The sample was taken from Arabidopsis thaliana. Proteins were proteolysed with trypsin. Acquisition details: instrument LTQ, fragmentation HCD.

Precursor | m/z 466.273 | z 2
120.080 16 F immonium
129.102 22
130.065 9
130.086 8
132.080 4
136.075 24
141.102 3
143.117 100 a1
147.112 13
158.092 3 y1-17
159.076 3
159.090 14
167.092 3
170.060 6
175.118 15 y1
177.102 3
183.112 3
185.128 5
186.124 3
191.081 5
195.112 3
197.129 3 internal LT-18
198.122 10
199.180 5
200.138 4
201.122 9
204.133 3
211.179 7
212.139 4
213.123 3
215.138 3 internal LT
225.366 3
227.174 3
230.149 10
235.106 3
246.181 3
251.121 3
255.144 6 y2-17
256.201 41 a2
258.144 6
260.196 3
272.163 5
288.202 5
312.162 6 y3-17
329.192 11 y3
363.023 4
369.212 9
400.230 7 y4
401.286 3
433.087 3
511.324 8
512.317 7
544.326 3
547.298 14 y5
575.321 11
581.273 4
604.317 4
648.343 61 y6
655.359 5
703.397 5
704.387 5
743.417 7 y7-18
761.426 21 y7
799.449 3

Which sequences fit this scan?
  (+57.02)-LLTFAGPR: 0.90